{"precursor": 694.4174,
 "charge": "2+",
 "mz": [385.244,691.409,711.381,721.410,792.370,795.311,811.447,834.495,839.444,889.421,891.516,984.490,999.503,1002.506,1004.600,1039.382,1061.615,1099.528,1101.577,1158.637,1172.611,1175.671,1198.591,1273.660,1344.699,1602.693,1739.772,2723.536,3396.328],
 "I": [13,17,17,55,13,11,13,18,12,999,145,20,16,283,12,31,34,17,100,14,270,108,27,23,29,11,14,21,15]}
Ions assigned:
m/z 721.41: y7+
m/z 834.50: y8+ +I
m/z 891.52: y9+ +G
m/z 1004.60: y10+ +L
m/z 1061.62: y11+ +G
m/z 1175.67: y12+ +N
m/z 1158.64: y12-NH3+
Best match: VLNGLGISVISTSK (confidence 0.90)
Mods: none
Calculated mass: 1386.8082 Da
Explained intensity: 16%
Bonds covered: 6 of 13
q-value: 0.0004
Protein: Small ribosomal subunit protein uS8 (rpsH, Q18CH0)
Protein's organism: Clostridioides difficile
Measured neutral mass: 1386.820 Da
Order taken from the database: V1-L2, S8-K14

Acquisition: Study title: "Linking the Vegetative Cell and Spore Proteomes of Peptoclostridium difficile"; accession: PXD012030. Species of origin: Clostridioides difficile 630. Proteins were digested with trypsin.